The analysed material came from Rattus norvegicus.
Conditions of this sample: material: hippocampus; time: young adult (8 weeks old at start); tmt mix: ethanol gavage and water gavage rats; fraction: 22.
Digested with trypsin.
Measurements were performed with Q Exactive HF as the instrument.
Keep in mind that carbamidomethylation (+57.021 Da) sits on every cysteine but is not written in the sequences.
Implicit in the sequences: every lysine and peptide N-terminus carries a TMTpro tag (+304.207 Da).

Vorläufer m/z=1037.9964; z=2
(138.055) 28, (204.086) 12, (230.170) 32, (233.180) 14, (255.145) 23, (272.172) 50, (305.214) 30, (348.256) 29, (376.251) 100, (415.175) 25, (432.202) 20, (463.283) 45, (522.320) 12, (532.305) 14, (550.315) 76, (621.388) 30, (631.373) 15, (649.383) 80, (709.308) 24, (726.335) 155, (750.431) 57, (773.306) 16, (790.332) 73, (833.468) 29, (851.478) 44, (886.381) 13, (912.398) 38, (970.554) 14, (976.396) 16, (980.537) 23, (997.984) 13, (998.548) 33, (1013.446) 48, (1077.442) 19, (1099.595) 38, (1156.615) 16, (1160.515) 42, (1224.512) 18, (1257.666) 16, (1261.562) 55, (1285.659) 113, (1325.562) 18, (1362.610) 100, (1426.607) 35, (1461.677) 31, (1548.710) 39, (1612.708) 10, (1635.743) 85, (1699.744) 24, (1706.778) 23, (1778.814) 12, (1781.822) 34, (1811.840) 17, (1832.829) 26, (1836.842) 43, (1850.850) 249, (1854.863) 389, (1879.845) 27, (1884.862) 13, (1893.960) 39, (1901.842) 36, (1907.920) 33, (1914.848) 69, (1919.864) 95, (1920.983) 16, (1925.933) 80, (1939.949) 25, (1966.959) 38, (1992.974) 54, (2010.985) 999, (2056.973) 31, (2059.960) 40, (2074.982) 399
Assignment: ASSVTTFTGEPNM[Oxidation]CPR
Probability: 0.99
Formula: C80[13C]7H140N22[15N]2O30S2 | Theoretical neutral mass: 2073.9784 Da | Share of listed intensity explained: 46% | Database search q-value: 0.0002 | Precursor neutral mass: 2073.978 Da | Order taken from the database: P11-M13, P15-R16
Explained peaks:
* 2074.982 = precursor
* 726.335 = y6-CH4SO
* 1285.659 = b10
* 1362.610 = y12-CH4SO
* 376.251 = b1
* 1635.743 = y15-CH4SO
* 649.383 = b4
* 550.315 = b3
* 790.332 = y6
* 750.431 = b5
* 1261.562 = y11-CH4SO
* 272.172 = y2
* 1013.446 = y9-CH4SO
* 463.283 = b2
* 851.478 = b6
* 1160.515 = y10-CH4SO
* 1548.710 = y14-CH4SO
* 912.398 = y8-CH4SO
* 1099.595 = b8
* 1426.607 = y12
* 998.548 = b7
* 1461.677 = y13-CH4SO
* 621.388 = a4
* 305.214 = whole tag
* 833.468 = b6-H2O
* 348.256 = a1
* 415.175 = y3-NH3
* 1699.744 = y15
* 255.145 = y2-NH3
* 980.537 = b7-H2O
* 432.202 = y3
* 1077.442 = y9
* 1325.562 = y11
* 1224.512 = y10
* 1257.666 = a10
* 1156.615 = b9
* 976.396 = y8
* 773.306 = y6-NH3
* 631.373 = b4-H2O
* 970.554 = a7
* 532.305 = b3-H2O
* 522.320 = a3
* 1612.708 = y14